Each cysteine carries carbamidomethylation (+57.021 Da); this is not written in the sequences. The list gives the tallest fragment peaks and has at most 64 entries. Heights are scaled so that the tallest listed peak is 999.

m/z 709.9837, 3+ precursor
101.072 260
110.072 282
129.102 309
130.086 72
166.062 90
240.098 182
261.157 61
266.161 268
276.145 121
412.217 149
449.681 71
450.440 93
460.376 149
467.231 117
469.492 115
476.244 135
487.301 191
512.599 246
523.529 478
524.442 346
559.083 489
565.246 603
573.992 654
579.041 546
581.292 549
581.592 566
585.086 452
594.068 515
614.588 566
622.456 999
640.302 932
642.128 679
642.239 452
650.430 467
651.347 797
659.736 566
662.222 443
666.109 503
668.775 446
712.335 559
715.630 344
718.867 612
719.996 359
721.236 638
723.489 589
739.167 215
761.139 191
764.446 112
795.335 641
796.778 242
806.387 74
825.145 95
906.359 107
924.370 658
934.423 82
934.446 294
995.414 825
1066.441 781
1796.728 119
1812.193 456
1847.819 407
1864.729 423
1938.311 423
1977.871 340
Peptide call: HKPAES(fo)QQQAAETEGSCNK
Probability: 0.65
Other contenders: (fo)-HKPAESQQQAAETEGSCNK, 0.10
Peak identities, taking the likeliest candidate: 261.16: y2, 565.25: y5, 795.34: y7, 924.37: y8, 995.41: y9, 1066.44: y10, 266.16: b2, 806.39: b7, 934.45: b8, 129.10: y1-18, 130.09: y1-17, 906.36: y8-18, 101.07: immonium Q, 110.07: immonium H

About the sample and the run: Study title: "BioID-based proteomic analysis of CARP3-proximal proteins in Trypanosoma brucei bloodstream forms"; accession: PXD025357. This sample is of Trypanosoma brucei origin. Experimental condition: material: cells; time: bloodstream form. Protein digestion was performed with trypsin. Acquisition was done on Q Exactive. Processing: isotope clusters collapsed and converted to charge 1; other peaks left as measured.